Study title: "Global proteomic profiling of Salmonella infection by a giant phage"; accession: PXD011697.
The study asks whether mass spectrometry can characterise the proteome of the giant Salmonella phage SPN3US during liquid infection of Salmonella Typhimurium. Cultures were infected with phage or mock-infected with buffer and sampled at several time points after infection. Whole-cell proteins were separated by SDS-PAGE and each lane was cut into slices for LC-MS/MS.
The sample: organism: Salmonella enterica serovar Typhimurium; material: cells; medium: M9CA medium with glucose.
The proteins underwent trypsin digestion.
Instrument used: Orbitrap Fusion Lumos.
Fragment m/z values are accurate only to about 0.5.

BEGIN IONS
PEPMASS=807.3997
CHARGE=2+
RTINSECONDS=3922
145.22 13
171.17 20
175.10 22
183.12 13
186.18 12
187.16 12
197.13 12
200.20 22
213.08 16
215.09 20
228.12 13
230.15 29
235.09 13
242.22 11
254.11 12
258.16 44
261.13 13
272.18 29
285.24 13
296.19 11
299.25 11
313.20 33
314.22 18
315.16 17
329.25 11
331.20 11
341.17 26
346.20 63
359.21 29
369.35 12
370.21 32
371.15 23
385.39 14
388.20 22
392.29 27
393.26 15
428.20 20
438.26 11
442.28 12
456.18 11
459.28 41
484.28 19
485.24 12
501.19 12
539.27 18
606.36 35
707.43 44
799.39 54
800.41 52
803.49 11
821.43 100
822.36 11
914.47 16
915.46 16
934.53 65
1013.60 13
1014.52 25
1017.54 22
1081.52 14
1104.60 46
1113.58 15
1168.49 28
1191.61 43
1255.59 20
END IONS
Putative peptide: SGLTSSM[+15.9949]INTFLGNR
P(correct): 0.99
Other candidates: none close
Elemental formula: C67H112N20O24S | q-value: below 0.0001 | Observed mass: 1612.785 Da | Residues whose order the peaks leave open: S1-G2, G13-N14
Peak identities: 175.10 -> y1 | 346.20 -> y3 | 459.28 -> y4 | 606.36 -> y5 | 707.43 -> y6 | 821.43 -> y7 | 934.53 -> y8 | 1081.52 -> y9 | 1168.49 -> y10 | 1255.59 -> y11 | 145.22 -> b2 | 258.16 -> b3 | 359.21 -> b4 | 272.18 -> y2-NH3 | 442.28 -> y4-NH3 | 341.17 -> b4-H2O | 428.20 -> b5-H2O | 230.15 -> a3 | 331.20 -> a4 | 822.36 -> y7 M+1